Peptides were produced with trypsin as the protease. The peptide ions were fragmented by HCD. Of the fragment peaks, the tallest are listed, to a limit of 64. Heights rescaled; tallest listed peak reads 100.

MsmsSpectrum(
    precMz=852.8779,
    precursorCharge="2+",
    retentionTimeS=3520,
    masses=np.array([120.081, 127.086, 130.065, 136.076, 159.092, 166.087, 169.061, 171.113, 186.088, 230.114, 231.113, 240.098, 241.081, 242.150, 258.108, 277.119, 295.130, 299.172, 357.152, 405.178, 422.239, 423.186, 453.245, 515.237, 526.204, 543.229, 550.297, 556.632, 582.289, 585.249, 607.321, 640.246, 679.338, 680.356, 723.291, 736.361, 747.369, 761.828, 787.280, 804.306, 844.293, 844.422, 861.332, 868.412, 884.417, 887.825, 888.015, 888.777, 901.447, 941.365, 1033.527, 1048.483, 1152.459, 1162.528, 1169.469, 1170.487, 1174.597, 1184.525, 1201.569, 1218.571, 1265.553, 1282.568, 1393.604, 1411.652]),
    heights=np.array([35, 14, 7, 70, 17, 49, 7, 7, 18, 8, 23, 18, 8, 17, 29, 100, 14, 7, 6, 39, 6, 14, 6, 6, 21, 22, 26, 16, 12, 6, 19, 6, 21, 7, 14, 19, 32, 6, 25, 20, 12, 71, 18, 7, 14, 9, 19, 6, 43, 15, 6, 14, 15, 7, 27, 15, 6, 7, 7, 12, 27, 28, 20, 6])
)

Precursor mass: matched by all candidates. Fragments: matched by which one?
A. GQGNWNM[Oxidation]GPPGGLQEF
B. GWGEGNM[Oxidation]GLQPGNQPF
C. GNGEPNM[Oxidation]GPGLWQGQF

Option: A; peptide: GQGNWNM[Oxidation]GPPGGLQEF. In terms of matched b and y ions, the counts are 15 for A, 2 for B and 1 for C.

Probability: 0.99
Ions assigned: y1 +F 166.087, y2 +E 295.130, y3 +Q 423.186, y7 747.369, y8 +P 844.422, y9 +G 901.447, y10 +M[Oxidation] 1048.483, y11 +N 1162.528, b2 +GQ 186.088, b4 +GN 357.152, b5 +W 543.229, b7 +NM[Oxidation] 804.306, b8 +G 861.332, b12 1169.469, b13 +L 1282.568, y2-H2O 277.119, y3-H2O 405.178, y9-NH3 884.417, b2-NH3 169.061, b5-NH3 526.204, b6-NH3 640.246, b7-NH3 787.280, b9-NH3 941.365, b12-NH3 1152.459, b13-CH4SO 1218.571, b13-NH3 1265.553, b14-NH3 1393.604, a5 515.237, int GL 171.113, int QE-CO 230.114, int QE-H2O 240.098, int LQ 242.150, int QE 258.108, int GLQ 299.172, int PPGGL 422.239, int PGGLQ 453.245, int PPGGLQ 550.297, int PGGLQE 582.289, immonium F 120.081, immonium W 159.092